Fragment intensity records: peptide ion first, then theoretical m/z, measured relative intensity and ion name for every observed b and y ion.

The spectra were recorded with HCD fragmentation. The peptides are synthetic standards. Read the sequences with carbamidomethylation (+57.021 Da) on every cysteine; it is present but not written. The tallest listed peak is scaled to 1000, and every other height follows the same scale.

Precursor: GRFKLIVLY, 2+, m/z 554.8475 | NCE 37
mz: 715.461; rel: 1000; ion: b6
mz: 602.377; rel: 730; ion: b5
mz: 814.530; rel: 650; ion: b7
mz: 182.081; rel: 450; ion: y1
mz: 295.165; rel: 410; ion: y2
mz: 358.234; rel: 320; ion: b6(2+)
mz: 489.293; rel: 280; ion: b4
mz: 301.692; rel: 180; ion: b5(2+)
mz: 407.769; rel: 110; ion: b7(2+)
mz: 927.614; rel: 90; ion: b8
mz: 214.130; rel: 70; ion: b2
mz: 361.198; rel: 30; ion: b3
mz: 464.311; rel: 30; ion: b8(2+)
mz: 620.402; rel: 30; ion: y5

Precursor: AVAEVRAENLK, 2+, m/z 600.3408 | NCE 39
mz: 1029.569; rel: 1000; ion: y9
mz: 940.485; rel: 830; ion: b9
mz: 171.113; rel: 570; ion: b2
mz: 147.113; rel: 420; ion: y1
mz: 829.489; rel: 340; ion: y7
mz: 826.442; rel: 310; ion: b8
mz: 958.532; rel: 250; ion: y8
mz: 242.150; rel: 160; ion: b3
mz: 260.197; rel: 130; ion: y2
mz: 371.193; rel: 100; ion: b4
mz: 515.288; rel: 100; ion: y9(2+)
mz: 564.822; rel: 90; ion: y10(2+)
mz: 626.362; rel: 90; ion: b6
mz: 730.421; rel: 80; ion: y6
mz: 374.240; rel: 70; ion: y3
mz: 1053.569; rel: 70; ion: b10
mz: 574.320; rel: 60; ion: y5
mz: 1128.637; rel: 50; ion: y10
mz: 415.248; rel: 40; ion: y7(2+)
mz: 503.282; rel: 40; ion: y4
mz: 697.399; rel: 40; ion: b7
mz: 470.261; rel: 30; ion: b5
mz: 479.769; rel: 10; ion: y8(2+)
mz: 527.288; rel: 10; ion: b10(2+)

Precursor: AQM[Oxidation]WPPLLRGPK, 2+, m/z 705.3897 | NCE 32
mz: 877.562; rel: 1000; ion: y8
mz: 347.138; rel: 310; ion: b3
mz: 200.103; rel: 200; ion: b2
mz: 1063.641; rel: 190; ion: y9
mz: 439.285; rel: 160; ion: y8(2+)
mz: 780.509; rel: 150; ion: y7
mz: 147.113; rel: 90; ion: y1
mz: 605.842; rel: 50; ion: y10(2+)
mz: 570.372; rel: 40; ion: y5
mz: 390.758; rel: 30; ion: y7(2+)
mz: 457.288; rel: 30; ion: y4
mz: 1210.677; rel: 30; ion: y10
mz: 244.166; rel: 20; ion: y2
mz: 301.187; rel: 20; ion: y3
mz: 533.218; rel: 20; ion: b4
mz: 532.324; rel: 10; ion: y9(2+)

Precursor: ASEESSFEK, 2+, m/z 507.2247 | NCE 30
mz: 726.330; rel: 1000; ion: y6
mz: 855.373; rel: 970; ion: y7
mz: 597.288; rel: 850; ion: y5
mz: 159.076; rel: 470; ion: b2
mz: 942.405; rel: 380; ion: y8
mz: 147.113; rel: 250; ion: y1
mz: 510.256; rel: 250; ion: y4
mz: 423.224; rel: 210; ion: y3
mz: 276.155; rel: 170; ion: y2
mz: 471.706; rel: 110; ion: y8(2+)
mz: 288.119; rel: 30; ion: b3

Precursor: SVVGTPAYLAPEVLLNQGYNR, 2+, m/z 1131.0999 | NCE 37
mz: 1302.680; rel: 1000; ion: y11
mz: 1373.717; rel: 460; ion: y12
mz: 187.108; rel: 390; ion: b2
mz: 1817.954; rel: 240; ion: y16
mz: 1486.801; rel: 220; ion: y13
mz: 751.348; rel: 160; ion: y6
mz: 977.516; rel: 140; ion: y8
mz: 509.247; rel: 130; ion: y4
mz: 864.432; rel: 130; ion: y7
mz: 1076.585; rel: 130; ion: y9
mz: 175.119; rel: 110; ion: y1
mz: 286.176; rel: 100; ion: b3
mz: 637.305; rel: 90; ion: y5
mz: 1649.865; rel: 90; ion: y14
mz: 343.198; rel: 80; ion: b4
mz: 289.162; rel: 50; ion: y2
mz: 444.245; rel: 50; ion: b5
mz: 452.225; rel: 40; ion: y3
mz: 1205.627; rel: 40; ion: y10
mz: 603.317; rel: 30; ion: y10(2+)
mz: 1720.902; rel: 30; ion: y15
mz: 1284.683; rel: 20; ion: b13
mz: 612.335; rel: 10; ion: b7
mz: 775.398; rel: 10; ion: b8
mz: 1976.024; rel: 10; ion: y18

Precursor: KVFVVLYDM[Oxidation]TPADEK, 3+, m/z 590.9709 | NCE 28
mz: 559.272; rel: 1000; ion: y5
mz: 686.460; rel: 670; ion: b6
mz: 573.376; rel: 650; ion: b5
mz: 660.320; rel: 320; ion: y6
mz: 276.155; rel: 290; ion: y2
mz: 922.382; rel: 270; ion: y8
mz: 474.307; rel: 240; ion: b4
mz: 280.140; rel: 210; ion: y5(2+)
mz: 543.226; rel: 150; ion: y9(2+)
mz: 807.355; rel: 150; ion: y7
mz: 964.550; rel: 130; ion: b8
mz: 1085.446; rel: 130; ion: y9
mz: 391.182; rel: 100; ion: y3
mz: 849.523; rel: 100; ion: b7
mz: 462.219; rel: 80; ion: y4
mz: 147.113; rel: 70; ion: y1
mz: 228.171; rel: 60; ion: b2
mz: 375.239; rel: 60; ion: b3
mz: 461.695; rel: 60; ion: y8(2+)
mz: 599.768; rel: 60; ion: y10(2+)
mz: 330.664; rel: 40; ion: y6(2+)
mz: 404.181; rel: 40; ion: y7(2+)
mz: 1111.586; rel: 30; ion: b9
mz: 343.734; rel: 20; ion: b6(2+)
mz: 482.779; rel: 20; ion: b8(2+)
mz: 1198.530; rel: 20; ion: y10
mz: 1212.633; rel: 20; ion: b10
mz: 287.192; rel: 10; ion: b5(2+)
mz: 425.265; rel: 10; ion: b7(2+)
mz: 649.303; rel: 10; ion: y11(2+)

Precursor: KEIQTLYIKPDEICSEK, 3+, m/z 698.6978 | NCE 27
mz: 977.424; rel: 1000; ion: y8
mz: 989.567; rel: 400; ion: b8
mz: 489.216; rel: 355; ion: y8(2+)
mz: 983.496; rel: 289; ion: y16(2+)
mz: 876.483; rel: 244; ion: b7
mz: 918.974; rel: 244; ion: y15(2+)
mz: 553.263; rel: 178; ion: y9(2+)
mz: 713.419; rel: 156; ion: b6
mz: 862.432; rel: 133; ion: y14(2+)
mz: 1105.519; rel: 133; ion: y9
mz: 147.113; rel: 111; ion: y1
mz: 765.345; rel: 89; ion: y6
mz: 798.403; rel: 89; ion: y13(2+)
mz: 974.490; rel: 89; ion: b16(2+)
mz: 258.145; rel: 67; ion: b2
mz: 523.218; rel: 67; ion: y4
mz: 880.372; rel: 67; ion: y7
mz: 363.187; rel: 44; ion: y3
mz: 371.229; rel: 44; ion: b3
mz: 600.335; rel: 44; ion: b5
mz: 636.302; rel: 44; ion: y5
mz: 691.337; rel: 44; ion: y11(2+)
mz: 747.879; rel: 44; ion: y12(2+)
mz: 1117.662; rel: 44; ion: b9
mz: 1218.604; rel: 44; ion: y10
mz: 1381.667; rel: 44; ion: y11
mz: 609.805; rel: 22; ion: y10(2+)

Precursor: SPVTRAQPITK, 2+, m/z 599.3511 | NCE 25
mz: 740.405; rel: 1000; ion: b7
mz: 248.160; rel: 850; ion: y2
mz: 950.542; rel: 850; ion: b9
mz: 458.297; rel: 670; ion: y4
mz: 526.298; rel: 400; ion: b10(2+)
mz: 1051.589; rel: 390; ion: b10
mz: 147.113; rel: 310; ion: y1
mz: 419.233; rel: 250; ion: b8(2+)
mz: 475.775; rel: 210; ion: b9(2+)
mz: 370.706; rel: 120; ion: b7(2+)
mz: 507.309; rel: 80; ion: y9(2+)
mz: 657.393; rel: 80; ion: y6
mz: 185.092; rel: 60; ion: b2
mz: 612.346; rel: 60; ion: b6
mz: 914.542; rel: 60; ion: y8
mz: 284.160; rel: 50; ion: b3
mz: 361.245; rel: 50; ion: y3
mz: 541.309; rel: 50; ion: b5
mz: 555.835; rel: 50; ion: y10(2+)
mz: 1013.610; rel: 50; ion: y9